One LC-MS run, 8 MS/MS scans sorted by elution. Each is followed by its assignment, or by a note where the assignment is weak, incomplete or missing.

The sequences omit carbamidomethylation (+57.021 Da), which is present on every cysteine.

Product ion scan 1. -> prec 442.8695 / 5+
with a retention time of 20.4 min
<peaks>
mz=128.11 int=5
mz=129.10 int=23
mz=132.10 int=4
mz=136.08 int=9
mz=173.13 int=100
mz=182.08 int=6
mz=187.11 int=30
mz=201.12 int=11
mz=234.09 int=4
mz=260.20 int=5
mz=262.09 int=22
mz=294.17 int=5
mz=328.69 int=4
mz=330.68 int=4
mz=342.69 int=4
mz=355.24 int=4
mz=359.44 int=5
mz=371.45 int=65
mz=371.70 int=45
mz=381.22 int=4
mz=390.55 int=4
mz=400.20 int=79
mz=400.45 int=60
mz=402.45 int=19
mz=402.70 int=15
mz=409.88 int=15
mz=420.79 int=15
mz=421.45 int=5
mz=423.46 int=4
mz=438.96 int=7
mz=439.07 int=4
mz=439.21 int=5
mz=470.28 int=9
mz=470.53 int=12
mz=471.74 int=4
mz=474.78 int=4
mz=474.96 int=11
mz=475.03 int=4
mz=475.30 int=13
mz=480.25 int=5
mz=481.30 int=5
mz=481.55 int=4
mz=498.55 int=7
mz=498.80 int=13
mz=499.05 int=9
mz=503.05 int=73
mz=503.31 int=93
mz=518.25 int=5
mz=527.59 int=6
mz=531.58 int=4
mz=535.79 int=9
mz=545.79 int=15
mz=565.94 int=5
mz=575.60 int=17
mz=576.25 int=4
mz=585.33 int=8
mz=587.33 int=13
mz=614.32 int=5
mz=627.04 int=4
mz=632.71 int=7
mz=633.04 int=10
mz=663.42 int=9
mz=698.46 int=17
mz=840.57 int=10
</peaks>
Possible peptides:
1. SISGKRSAPGGGSKVPQKKVKL with an M+1 precursor - 80%
Fragment assignments:
  132.10 y1
  173.13 a2
  201.12 b2
  260.20 y2
  420.79 y7^2+
  439.07 prec-18^5+
  474.96 y14^3+
  475.30 y14^3+ isotope
  663.42 y13^2+
  840.57 y7

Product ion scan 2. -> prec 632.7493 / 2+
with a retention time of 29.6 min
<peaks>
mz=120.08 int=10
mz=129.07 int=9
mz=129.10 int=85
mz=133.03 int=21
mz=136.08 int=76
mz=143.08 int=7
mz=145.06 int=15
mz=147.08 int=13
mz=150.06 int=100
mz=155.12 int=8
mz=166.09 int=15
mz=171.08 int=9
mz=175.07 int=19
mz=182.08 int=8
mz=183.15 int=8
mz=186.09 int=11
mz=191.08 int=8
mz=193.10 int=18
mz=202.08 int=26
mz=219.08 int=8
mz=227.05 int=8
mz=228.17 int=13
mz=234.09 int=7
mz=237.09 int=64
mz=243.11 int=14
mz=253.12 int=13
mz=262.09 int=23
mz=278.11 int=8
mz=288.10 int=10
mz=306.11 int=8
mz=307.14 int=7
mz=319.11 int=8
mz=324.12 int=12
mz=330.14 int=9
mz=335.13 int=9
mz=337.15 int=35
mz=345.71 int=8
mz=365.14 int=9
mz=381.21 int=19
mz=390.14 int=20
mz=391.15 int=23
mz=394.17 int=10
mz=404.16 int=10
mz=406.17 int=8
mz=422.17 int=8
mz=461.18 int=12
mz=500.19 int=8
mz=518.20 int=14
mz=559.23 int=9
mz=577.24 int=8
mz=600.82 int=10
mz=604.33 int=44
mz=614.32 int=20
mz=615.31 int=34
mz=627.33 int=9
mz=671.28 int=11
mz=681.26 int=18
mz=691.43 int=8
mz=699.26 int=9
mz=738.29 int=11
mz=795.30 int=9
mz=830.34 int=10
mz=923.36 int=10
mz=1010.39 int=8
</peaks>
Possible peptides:
1. SGGYGGGYGGQSSM - 99%
PTMs: none
Molecular formula: C51H73N15O21S
Calculated mass: 1263.4826 Da
Precursor mass error: +1.1 ppm
Intensity explained: 47%
Order not shown by the fragments: S1-G2, G6-Q11
Fragment assignments:
  136.08 imm(Y)
  145.06 b2
  150.06 y1
  202.08 b3
  219.08 y2-18
  237.09 y2
  243.11 GGQ internal
  278.11 GGY internal
  306.11 y3-18
  324.12 y3
  330.14 GGQS internal
  335.13 GGYG internal
  337.15 a4
  365.14 b4
  394.17 a5
  404.16 b5-18
  406.17 YGGQ internal
  422.17 b5
  461.18 b6-18
  518.20 b7-18
  681.26 b8-18
  738.29 b9-18
  795.30 b10-18
  923.36 b11-18
  1010.39 b12-18

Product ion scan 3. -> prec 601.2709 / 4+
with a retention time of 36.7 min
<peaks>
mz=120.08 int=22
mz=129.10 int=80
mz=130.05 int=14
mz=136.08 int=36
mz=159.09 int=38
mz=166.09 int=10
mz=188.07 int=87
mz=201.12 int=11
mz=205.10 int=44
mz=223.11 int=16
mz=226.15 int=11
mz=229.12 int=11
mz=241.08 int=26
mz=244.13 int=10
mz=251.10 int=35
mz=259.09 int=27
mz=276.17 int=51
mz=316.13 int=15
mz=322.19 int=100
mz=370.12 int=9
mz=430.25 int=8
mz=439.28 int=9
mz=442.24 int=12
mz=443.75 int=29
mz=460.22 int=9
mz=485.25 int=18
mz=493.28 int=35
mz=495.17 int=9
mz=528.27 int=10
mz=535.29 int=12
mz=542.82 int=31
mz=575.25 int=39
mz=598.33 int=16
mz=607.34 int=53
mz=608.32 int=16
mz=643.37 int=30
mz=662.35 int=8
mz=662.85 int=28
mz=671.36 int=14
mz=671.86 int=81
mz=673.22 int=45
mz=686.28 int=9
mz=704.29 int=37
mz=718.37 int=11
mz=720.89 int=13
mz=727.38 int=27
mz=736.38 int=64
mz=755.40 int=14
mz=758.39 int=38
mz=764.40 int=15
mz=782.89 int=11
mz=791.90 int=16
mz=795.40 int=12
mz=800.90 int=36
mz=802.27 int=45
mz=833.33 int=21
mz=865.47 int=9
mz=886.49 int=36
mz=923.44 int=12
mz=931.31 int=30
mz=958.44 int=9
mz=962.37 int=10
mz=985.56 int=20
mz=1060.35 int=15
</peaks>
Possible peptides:
1. KFS[Phospho]DDEEEEEVVKDGRPKW - 98%
PTMs: phosphorylation on S3
Molecular formula: C101H153N26O40P
Calculated mass: 2401.0475 Da
Precursor mass error: +2.9 ppm
Intensity explained: 69%
Source protein: Protein PRRC2B (PRRC2B, Q5JSZ5)
Order not shown by the fragments: K1-F2, S3-D5, G15-R16, P17-K18
Fragment assignments:
  120.08 imm(F)
  159.09 imm(W)
  201.12 EV-28 internal
  205.10 y1
  226.15 PK internal
  229.12 EV internal
  241.08 EE-18 internal
  244.13 KD internal
  259.09 EE internal
  276.17 b2
  322.19 y5^2+
  430.25 y3
  439.28 GRPK internal
  443.75 y7^2+
  460.22 b4-98
  493.28 y8^2+
  542.82 y9^2+
  575.25 b5-98
  598.33 y10-18^2+
  607.34 y10^2+
  643.37 y5
  662.85 y11-18^2+
  671.86 y11^2+
  673.22 b5
  704.29 b6-98
  727.38 y12-18^2+
  736.38 y12^2+
  758.39 y6
  791.90 y13-18^2+
  800.90 y13^2+
  802.27 b6
  833.33 b7-98
  886.49 y7
  931.31 b7
  962.37 b8-98
  985.56 y8
  1060.35 b8

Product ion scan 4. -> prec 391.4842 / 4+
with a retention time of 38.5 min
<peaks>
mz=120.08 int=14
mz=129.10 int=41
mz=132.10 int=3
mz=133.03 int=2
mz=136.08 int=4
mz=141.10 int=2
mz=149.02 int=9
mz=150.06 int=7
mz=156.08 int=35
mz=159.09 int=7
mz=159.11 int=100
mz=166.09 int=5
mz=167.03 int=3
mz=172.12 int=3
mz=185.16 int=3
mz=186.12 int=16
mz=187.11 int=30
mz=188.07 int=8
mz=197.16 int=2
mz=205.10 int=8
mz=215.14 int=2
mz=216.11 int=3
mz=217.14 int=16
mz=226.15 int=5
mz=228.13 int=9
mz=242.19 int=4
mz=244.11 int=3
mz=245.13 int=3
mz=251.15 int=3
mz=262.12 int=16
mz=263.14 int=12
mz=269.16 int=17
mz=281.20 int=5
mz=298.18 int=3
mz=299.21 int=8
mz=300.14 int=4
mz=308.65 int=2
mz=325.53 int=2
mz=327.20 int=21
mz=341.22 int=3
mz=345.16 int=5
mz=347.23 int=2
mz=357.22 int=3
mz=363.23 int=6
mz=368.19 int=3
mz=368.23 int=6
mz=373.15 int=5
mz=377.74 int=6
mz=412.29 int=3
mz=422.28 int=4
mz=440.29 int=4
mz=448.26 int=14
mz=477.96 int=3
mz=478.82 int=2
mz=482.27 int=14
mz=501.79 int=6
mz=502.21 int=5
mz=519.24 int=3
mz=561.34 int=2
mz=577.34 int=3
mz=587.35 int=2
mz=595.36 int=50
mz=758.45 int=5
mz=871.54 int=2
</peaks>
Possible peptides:
1. KLSTTDRVVKAVPF with an M+2 precursor - 80%
Fragment assignments:
  120.08 imm(F)
  166.09 y1
  242.19 b2
  263.14 y2
  561.34 y5

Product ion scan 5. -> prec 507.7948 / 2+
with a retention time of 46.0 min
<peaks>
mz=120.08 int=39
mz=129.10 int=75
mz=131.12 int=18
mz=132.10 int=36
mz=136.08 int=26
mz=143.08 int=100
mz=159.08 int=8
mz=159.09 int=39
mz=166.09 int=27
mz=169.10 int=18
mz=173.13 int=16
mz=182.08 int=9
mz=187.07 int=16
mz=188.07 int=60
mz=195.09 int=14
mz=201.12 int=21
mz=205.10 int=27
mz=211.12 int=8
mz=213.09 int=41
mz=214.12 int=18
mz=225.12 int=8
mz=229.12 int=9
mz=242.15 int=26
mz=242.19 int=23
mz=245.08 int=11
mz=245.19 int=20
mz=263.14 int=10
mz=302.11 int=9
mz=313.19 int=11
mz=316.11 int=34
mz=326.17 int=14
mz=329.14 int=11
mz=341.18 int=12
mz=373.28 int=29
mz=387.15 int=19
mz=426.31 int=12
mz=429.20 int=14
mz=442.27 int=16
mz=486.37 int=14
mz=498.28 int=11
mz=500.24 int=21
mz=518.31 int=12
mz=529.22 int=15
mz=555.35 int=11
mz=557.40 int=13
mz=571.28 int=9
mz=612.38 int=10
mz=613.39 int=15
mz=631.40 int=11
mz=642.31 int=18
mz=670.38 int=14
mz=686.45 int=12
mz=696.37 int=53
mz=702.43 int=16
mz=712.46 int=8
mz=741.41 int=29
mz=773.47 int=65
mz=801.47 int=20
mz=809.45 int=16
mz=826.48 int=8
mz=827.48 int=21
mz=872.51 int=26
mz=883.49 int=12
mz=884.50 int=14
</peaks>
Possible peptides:
1. AAADEALKIL - 99%
PTMs: none
Molecular formula: C45H79N11O15
Calculated mass: 1013.5757 Da
Precursor mass error: -0.7 ppm
Intensity explained: 31%
Source protein: NF-kappa-B-repressing factor (NKRF, O15226)
Order not shown by the fragments: none
Fragment assignments:
  132.10 y1
  143.08 b2
  214.12 b3
  245.19 y2
  316.11 ADE internal
  329.14 b4
  373.28 y3
  387.15 AADE internal
  429.20 DEAL internal
  442.27 EALK internal
  486.37 y4
  529.22 b6
  557.40 y5
  642.31 b7
  686.45 y6
  801.47 y7
  872.51 y8
  883.49 b9

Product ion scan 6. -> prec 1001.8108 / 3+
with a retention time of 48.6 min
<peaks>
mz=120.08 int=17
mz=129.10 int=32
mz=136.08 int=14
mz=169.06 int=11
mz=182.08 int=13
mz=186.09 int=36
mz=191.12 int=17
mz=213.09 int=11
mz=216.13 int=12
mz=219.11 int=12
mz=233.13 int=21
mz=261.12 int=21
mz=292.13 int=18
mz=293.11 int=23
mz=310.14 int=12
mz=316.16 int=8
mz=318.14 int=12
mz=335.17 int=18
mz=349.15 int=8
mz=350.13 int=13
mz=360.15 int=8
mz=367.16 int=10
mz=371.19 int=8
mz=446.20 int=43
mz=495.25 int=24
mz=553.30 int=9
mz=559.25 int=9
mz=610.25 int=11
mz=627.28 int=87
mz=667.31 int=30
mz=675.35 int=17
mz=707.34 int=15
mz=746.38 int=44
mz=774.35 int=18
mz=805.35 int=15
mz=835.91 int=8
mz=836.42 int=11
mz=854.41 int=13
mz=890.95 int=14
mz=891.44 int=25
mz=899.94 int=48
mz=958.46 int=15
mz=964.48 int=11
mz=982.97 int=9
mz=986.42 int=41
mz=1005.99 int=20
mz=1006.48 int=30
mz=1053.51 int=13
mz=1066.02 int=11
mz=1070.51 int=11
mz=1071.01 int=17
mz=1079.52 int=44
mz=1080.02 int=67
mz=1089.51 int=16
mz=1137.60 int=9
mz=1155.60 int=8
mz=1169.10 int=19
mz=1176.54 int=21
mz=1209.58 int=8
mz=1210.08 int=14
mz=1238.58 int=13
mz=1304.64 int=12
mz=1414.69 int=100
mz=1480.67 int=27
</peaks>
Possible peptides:
1. AFPPPPSQAAPDMSKPPTAQPDFPYGQY with an M+1 precursor - 90%
PTMs: none
Molecular formula: C139H196N32O41S
Calculated mass: 3001.3956 Da
Intensity explained: 33%
Source protein: DAZ-associated protein 1 (DAZAP1, Q96EP5)
Order not shown by the fragments: A1-F2, P4-K15, P16-Q20, P21-D22, P24-Y25
Fragment assignments:
  120.08 imm(F)
  136.08 imm(Y)
  182.08 y1
  191.12 a2
  219.11 b2
  292.13 y2-18
  293.11 y2-17
  310.14 y2
  316.16 b3
  318.14 PYG internal
  349.15 y3-18
  350.13 y3-17
  360.15 PDF internal
  367.16 y3
  446.20 PYGQ internal
  495.25 PPTAQ internal
  559.25 PDMSK internal
  610.25 y5-17
  627.28 y5
  774.35 y6
  986.42 y8
  1480.67 y13

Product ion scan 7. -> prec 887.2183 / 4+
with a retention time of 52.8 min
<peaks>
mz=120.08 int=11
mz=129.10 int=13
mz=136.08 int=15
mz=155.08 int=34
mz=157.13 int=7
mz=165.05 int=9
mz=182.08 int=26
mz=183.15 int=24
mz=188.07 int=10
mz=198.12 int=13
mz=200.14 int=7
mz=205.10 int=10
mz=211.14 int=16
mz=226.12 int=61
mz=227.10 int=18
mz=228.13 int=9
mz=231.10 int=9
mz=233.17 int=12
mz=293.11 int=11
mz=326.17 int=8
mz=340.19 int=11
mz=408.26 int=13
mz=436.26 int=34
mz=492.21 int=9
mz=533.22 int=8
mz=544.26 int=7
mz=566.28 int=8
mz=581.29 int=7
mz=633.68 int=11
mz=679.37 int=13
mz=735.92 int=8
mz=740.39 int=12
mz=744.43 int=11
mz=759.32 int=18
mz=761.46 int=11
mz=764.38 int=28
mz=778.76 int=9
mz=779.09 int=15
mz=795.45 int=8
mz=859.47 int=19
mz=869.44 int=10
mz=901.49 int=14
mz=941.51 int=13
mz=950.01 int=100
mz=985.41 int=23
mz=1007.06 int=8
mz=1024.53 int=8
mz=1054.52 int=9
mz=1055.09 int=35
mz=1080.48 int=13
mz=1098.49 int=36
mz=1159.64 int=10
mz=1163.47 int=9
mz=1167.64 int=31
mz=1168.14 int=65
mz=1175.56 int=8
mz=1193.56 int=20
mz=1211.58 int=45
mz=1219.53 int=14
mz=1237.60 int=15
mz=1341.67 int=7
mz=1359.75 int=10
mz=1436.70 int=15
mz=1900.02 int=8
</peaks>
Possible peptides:
1. ATGDTSPEPELLPGAPLPPPKEVINGNIKTVTEY with an M+1 precursor - 90%
PTMs: none
Molecular formula: C159H254N38O53
Calculated mass: 3543.8348 Da
Intensity explained: 71%
Source protein: Eukaryotic translation initiation factor 3 subunit G (EIF3G, O75821)
Order not shown by the fragments: A1-S6, P7-E8, P9-E10, P13-A15, P16-L17, P19-N25, G26-I28, K29-E33
Fragment assignments:
  136.08 imm(Y)
  155.08 b2-18
  182.08 y1
  183.15 LP-28 internal
  200.14 IN-28 internal
  211.14 LP internal
  226.12 PGA internal
  227.10 PE internal
  228.13 IN internal
  231.10 TE internal
  293.11 y2-18
  340.19 PEL internal
  436.26 PGAPL internal
  533.22 b6
  566.28 PEPEL internal
  633.68 y17^3+
  679.37 PEPELL internal
  740.39 y6
  759.32 b8
  778.76 y22^3+
  779.09 y22^3+ isotope
  901.49 y16^2+
  941.51 y17-17^2+
  950.01 y17^2+
  985.41 b10
  1024.53 y9
  1055.09 y19^2+
  1080.48 b11-18
  1098.49 b11
  1167.64 y22^2+
  1168.14 y22^2+ isotope
  1193.56 b12-18
  1211.58 b12
  1436.70 b15

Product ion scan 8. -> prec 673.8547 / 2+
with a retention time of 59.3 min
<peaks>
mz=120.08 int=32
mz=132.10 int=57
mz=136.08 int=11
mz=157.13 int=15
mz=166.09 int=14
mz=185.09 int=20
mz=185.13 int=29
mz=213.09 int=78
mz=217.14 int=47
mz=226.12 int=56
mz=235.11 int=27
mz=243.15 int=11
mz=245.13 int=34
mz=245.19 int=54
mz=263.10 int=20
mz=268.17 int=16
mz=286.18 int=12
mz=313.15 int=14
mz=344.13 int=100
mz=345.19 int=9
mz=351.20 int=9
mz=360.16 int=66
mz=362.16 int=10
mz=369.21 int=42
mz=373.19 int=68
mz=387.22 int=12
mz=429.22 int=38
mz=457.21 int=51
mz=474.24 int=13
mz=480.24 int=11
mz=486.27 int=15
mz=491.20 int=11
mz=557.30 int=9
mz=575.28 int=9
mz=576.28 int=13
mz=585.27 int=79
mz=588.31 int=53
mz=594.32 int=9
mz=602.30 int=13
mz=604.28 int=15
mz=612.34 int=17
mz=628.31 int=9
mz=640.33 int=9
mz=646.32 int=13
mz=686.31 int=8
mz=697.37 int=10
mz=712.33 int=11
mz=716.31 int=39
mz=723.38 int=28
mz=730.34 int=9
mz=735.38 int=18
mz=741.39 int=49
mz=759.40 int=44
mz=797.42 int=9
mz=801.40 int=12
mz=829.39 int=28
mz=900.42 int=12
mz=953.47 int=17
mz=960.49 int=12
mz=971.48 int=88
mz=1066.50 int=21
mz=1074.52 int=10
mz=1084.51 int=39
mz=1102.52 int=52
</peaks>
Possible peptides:
1. IATTPQFPDMIL - 99%
PTMs: none
Molecular formula: C62H99N13O18S
Calculated mass: 1345.6952 Da
Precursor mass error: -0.2 ppm
Intensity explained: 63%
Source protein: Small ribosomal subunit protein RACK1 (RACK1, P63244)
Order not shown by the fragments: I1-A2, P5-Q6, P8-D9
Fragment assignments:
  120.08 imm(F)
  132.10 y1
  157.13 a2
  185.13 b2
  245.19 y2
  268.17 b3-18
  286.18 b3
  344.13 PDM internal
  360.16 FPD internal
  369.21 b4-18
  373.19 PQF internal
  387.22 b4
  457.21 PDMI internal
  474.24 TPQF internal
  491.20 FPDM internal
  585.27 PQFPD internal
  588.31 y5
  594.32 b6-18
  612.34 b6
  716.31 PQFPDM internal
  735.38 y6
  741.39 b7-18
  759.40 b7
  953.47 b9-18
  960.49 y8
  971.48 b9
  1074.52 a10
  1084.51 b10-18
  1102.52 b10

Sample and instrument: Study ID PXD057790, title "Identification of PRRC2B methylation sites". Derived from Homo sapiens. Recorded for this sample: strain: HEK 293T; extract: chymotrypsin digest. For digestion, chymotrypsin was used. Instrument: Q Exactive (fragmentation by HCD).